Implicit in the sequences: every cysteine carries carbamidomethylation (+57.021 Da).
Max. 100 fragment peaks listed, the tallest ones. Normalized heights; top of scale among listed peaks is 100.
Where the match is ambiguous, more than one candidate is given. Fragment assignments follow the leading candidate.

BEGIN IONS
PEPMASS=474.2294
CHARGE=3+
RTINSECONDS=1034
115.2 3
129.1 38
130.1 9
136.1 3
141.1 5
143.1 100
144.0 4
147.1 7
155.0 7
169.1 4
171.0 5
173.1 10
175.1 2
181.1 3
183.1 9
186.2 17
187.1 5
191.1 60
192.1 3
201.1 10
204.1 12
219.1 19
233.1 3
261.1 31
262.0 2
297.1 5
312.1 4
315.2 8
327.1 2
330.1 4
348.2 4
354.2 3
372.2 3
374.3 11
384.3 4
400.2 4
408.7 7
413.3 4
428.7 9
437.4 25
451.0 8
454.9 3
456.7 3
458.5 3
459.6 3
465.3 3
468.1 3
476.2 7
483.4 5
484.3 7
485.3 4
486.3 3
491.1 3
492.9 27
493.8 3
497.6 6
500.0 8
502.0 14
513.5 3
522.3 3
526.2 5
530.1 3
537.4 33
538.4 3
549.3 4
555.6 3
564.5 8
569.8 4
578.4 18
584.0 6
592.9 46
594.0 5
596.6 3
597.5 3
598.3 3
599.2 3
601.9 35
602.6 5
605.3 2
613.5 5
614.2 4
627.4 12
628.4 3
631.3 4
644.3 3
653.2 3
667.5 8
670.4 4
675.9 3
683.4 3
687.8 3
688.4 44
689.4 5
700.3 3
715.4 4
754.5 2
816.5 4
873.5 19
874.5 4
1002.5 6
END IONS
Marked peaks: 147.1 = y1, 204.1 = y2, 261.1 = y3, 374.3 = y4, 631.3 = y6, 688.4 = y7, 816.5 = y8, 408.7 = y8²⁺, 873.5 = y9, 437.4 = y9²⁺, 1002.5 = y10, 502.0 = y10²⁺, 537.4 = y11²⁺, 601.9 = y12²⁺, 219.1 = b2, 129.1 = y1-H2O, 186.2 = y2-H2O, 492.9 = y10-H2O²⁺, 592.9 = y12-H2O²⁺, 201.1 = b2-H2O, 330.1 = b3-H2O, 191.1 = a2, 689.4 = y7 isotope, 874.5 = y9 isotope
Peptide call: SMEAEGKGEQLGGK
Reliability: 0.99
Modified residues: none
Formula: C57H97N17O23S
Precursor mass error: -0.0 ppm
Matched intensity: 52%
Cleavages seen: 11 of 13
Neutral mass: 1419.666 Da
Residues whose order the peaks leave open: S1-M2, E9-Q10

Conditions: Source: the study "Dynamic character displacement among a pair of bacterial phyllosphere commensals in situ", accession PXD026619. The study covers Rhizobium sp. Leaf68 and Sphingomonas sp. Leaf257. The enzyme used for digestion was trypsin. MS2 spectra: HCD, acquired on Orbitrap Fusion. Fragment masses are of low resolution, good to about 0.5 m/z.